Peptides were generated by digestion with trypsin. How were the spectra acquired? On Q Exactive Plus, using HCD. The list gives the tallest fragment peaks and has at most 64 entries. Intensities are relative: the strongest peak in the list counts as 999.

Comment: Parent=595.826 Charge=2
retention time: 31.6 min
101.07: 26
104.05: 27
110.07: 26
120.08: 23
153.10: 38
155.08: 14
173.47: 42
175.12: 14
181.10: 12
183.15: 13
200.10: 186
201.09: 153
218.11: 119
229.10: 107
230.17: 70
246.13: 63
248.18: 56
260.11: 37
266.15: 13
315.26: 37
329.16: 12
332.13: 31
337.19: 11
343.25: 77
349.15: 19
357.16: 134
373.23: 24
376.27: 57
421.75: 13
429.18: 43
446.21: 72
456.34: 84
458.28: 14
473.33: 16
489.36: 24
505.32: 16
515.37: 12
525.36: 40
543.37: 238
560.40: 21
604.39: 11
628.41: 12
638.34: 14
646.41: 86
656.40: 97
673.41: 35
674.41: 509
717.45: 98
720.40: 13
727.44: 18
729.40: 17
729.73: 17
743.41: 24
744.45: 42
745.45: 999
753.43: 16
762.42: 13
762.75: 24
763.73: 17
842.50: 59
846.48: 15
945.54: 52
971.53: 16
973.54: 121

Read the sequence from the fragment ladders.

Precursor (2+) at m/z 595.826: neutral mass 1189.637 Da.

We read the y series from the C-terminus, starting from water plus a proton (19.018):
y2 218.11: +199.09 = possibly A + Q
y3 349.15: +131.04 = M
y4 446.21: +97.06 = P
The gap from the last y ion to the whole peptide (MH+) is 744.43, which corresponds to an unresolved gap

b series, read from the N-terminus, starting from a proton (1.007):
b1 343.25: +342.24 = L/I with the terminal +229.16
b2 456.34: +113.09 = L/I
b3 543.37: +87.03 = S
b4 674.41: +131.04 = M
b5 745.45: +71.04 = A
b6 842.50: +97.05 = P
b7 973.54: +131.04 = M
Remainder from the last b ion to MH+ minus water: 199.09 = possibly A + Q

Combined: (+229.16)-LLSMAPM[199.09 Da]. These steps give only the mass of each gap. Any L could be I.

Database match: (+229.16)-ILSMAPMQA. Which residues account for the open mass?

199.09 = QA (calculated 199.096)
The peptide's calculated mass is 1189.640 Da.

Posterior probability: 0.99
Annotation: 218.11 [y2], 349.15 [y3], 446.21 [y4], 343.25 [b1], 456.34 [b2], 543.37 [b3], 674.41 [b4], 745.45 [b5], 842.50 [b6], 973.54 [b7], 200.10 [y2-H2O], 201.09 [y2-NH3], 332.13 [y3-NH3], 429.18 [y4-NH3], 525.36 [b3-H2O], 656.40 [b4-H2O], 727.44 [b5-H2O], 315.26 [a1], 515.37 [a3], 646.41 [a4], 717.45 [a5], 945.54 [a7], 229.10 [int PM], 260.11 [int MQ], 357.16 [int PMQ], 101.07 [imm Q], 104.05 [imm M], 230.17 [tag ion]